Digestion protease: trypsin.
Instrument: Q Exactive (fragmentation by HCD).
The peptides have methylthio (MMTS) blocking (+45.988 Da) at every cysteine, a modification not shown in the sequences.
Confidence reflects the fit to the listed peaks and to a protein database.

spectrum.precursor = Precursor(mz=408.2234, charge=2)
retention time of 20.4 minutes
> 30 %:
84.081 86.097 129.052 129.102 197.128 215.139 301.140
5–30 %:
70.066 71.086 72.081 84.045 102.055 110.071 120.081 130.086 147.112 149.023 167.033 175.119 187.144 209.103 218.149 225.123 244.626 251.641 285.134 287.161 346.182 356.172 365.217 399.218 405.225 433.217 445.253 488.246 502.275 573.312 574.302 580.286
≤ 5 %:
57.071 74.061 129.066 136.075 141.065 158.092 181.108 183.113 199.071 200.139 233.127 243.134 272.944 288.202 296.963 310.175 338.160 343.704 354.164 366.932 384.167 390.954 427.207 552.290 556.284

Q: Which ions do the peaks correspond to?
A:
147.112 → y1 +K
218.149 → y2 +A
365.217 → y3 +F
502.275 → y4 +H
251.641 → y4++
573.312 → y5 +A
287.161 → y5++
343.704 → y6++ +L
243.134 → b2 +EL
129.102 → y1-H2O
130.086 → y1-NH3
200.139 → y2-H2O
556.284 → y5-NH3
225.123 → b2-H2O
433.217 → b4-H2O
580.286 → b5-H2O
102.055 → a1
215.139 → a2
399.218 → parent-H2O++
356.172 → AHF internal
427.207 → AHFA internal
84.045 → E-H2O immonium
84.081 → K-NH3 immonium
86.097 → L/I immonium
110.071 → H immonium
120.081 → F immonium

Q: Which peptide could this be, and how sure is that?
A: ELAHFAK (confident)

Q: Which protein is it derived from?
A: Ribosomal biogenesis factor (RBIS, Q8N0T1), residues 60 to 66.

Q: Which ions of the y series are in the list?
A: y1, y2, y3, y4, y5 and y6.

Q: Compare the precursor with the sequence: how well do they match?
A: The m/z calculates to 408.2241, so the error is -1.8 ppm.

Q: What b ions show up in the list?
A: b2.